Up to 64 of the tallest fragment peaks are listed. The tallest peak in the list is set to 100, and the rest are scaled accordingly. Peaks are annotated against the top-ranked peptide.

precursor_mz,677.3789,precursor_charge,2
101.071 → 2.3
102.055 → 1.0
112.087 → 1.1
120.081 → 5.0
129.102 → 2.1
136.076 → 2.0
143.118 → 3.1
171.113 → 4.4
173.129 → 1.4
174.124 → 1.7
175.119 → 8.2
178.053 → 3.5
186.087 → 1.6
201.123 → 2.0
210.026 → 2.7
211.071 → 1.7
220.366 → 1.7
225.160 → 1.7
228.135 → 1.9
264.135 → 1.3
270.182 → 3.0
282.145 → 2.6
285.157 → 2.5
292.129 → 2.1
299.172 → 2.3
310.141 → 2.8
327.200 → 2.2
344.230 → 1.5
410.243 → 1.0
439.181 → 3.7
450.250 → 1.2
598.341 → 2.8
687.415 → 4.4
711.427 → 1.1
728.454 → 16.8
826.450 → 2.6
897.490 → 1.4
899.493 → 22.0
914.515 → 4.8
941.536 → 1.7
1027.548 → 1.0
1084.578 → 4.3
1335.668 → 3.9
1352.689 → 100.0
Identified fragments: y(1) at 175.119, y(6) at 687.415, y(8) at 899.493, y(8)++ at 450.250, y(9) at 1027.548, y(10) at 1084.578, b(2) at 171.113, b(3) at 270.182, b(4) at 327.200, a(2) at 143.118, internal VGQ at 285.157, imm. Q at 101.071, imm. R-NH3 at 112.087
Plausible peptides:
1. GLVGQPDGTQLLR 0.99
Precursor error: +1.5 ppm; Explained intensity: 25%; Observed mass: 1352.743 Da; Stretches of unproven order: G1-L2, P6-D7, G8-L12

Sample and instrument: The proteins had been digested by trypsin. Which instrument? Orbitrap Fusion. Fragments with a clear isotope pattern were recalculated as singly charged ions.